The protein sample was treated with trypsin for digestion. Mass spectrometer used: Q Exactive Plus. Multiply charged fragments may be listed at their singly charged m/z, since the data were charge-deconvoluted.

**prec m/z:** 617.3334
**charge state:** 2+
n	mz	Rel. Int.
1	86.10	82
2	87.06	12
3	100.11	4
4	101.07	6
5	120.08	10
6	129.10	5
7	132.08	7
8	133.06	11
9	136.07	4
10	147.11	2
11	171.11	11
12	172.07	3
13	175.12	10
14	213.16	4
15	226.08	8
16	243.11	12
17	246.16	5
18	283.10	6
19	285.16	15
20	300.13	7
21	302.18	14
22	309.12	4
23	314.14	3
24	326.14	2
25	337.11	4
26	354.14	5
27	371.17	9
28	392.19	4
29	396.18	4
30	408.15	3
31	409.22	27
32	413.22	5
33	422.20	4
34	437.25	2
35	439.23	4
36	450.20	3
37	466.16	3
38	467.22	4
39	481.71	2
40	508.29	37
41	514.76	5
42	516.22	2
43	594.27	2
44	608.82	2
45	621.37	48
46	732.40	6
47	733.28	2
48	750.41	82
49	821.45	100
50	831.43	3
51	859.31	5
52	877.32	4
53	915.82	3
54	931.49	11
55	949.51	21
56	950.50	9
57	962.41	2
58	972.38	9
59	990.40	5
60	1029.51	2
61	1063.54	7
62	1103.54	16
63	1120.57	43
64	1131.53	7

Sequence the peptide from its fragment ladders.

The precursor has m/z 617.3334 and charge 2+, which gives a neutral mass of 1232.652 Da.

Reading from the C-terminal end, the y series starts at water plus a proton (19.018):
y1 175.12: +156.10 = R
y2 246.16: +71.04 = A
y3 409.22: +163.06 = Y
y4 508.29: +99.07 = V
y5 621.37: +113.08 = L/I
y6 750.41: +129.04 = E
y7 821.45: +71.04 = A
y8 949.51: +128.06 = Q
y9 1063.54: +114.03 = N
y10 1120.57: +57.03 = G
Going from the last y ion to the whole peptide (MH+): 113.09 = L/I

Reading the b ions from the N-terminus, with a proton (1.007) as the start:
b2 171.11: +170.10 = possibly A + V, or G + L/I
b3 285.16: +114.05 = N
b4 413.22: +128.06 = Q

The match is the peptide IGNQAEIVYAR. Its calculated mass is 1232.651 Da. Note that the steps do not separate L from I.

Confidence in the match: high, 99%
Fragment assignments: {"86.10": "immonium L/I", "87.06": "immonium N", "101.07": "immonium Q", "136.07": "immonium Y", "171.11": "b2", "172.07": "GN internal", "175.12": "y1", "213.16": "IV internal", "243.11": "NQ internal", "246.16": "y2", "285.16": "b3", "300.13": "GNQ internal", "314.14": "NQA internal", "371.17": "GNQA internal", "392.19": "y3-NH3", "396.18": "b4-NH3", "409.22": "y3", "413.22": "b4", "467.22": "b5-NH3", "508.29": "y4", "608.82": "precursor-NH3^2", "621.37": "y5", "732.40": "y6-H2O", "750.41": "y6", "821.45": "y7", "931.49": "y8-H2O", "949.51": "y8", "1063.54": "y9", "1103.54": "y10-NH3", "1120.57": "y10"}